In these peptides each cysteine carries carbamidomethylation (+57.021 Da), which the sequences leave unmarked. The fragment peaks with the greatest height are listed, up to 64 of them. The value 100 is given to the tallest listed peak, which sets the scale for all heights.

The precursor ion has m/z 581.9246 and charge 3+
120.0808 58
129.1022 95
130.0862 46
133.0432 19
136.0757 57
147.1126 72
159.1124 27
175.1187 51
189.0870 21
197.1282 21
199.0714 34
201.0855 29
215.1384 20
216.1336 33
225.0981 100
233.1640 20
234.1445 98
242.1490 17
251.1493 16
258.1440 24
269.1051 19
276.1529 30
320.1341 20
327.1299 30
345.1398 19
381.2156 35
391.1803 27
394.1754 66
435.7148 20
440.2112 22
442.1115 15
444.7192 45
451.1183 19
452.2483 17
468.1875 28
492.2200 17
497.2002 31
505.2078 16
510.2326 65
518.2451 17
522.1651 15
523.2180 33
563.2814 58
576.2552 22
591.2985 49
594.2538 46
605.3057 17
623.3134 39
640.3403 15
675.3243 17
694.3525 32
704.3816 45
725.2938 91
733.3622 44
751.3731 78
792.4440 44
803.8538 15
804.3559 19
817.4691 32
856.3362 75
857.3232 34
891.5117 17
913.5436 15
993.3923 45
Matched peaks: y1-H2O (129.1022), y1-NH3 (130.0862), immonium C(cam) (133.0432), y1 (147.1126), int(AE) (201.0855), y2-H2O (216.1336), b2 (225.0981), y2 (234.1445), int(LQ) (242.1490), int(HM) (269.1051), y3 (394.1754), b8-H2O^2 (435.7148), b8^2 (444.7192), b5-H2O (492.2200), y8^2 (497.2002), y4-H2O (505.2078), b5 (510.2326), y4 (523.2180), y5 (594.2538), b6-H2O (605.3057), b6 (623.3134), y6 (725.2938), b7-H2O (733.3622), b7 (751.3731), y14^2 (803.8538), y14^2 iso1 (804.3559), y7 (856.3362), y8 (993.3923)
Interpretation: HSVGELQHMMAECSK, confident
Elemental formula: C70H114N22O24S3
Theoretical neutral mass: 1742.7538 Da
Explained intensity: 56%
Cleavages seen: 12 of 14
Taxon: Mus musculus
Residues the ladder does not order: V3-E5

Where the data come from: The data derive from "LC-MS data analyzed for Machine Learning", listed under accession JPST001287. Organism: Mus musculus. Sample details: strain: C57BL/6; material: liver; health: healthy adult male; extract: tryptic and Lys-C peptides. The proteins had been digested by trypsin. The instrument in this experiment was Q Exactive.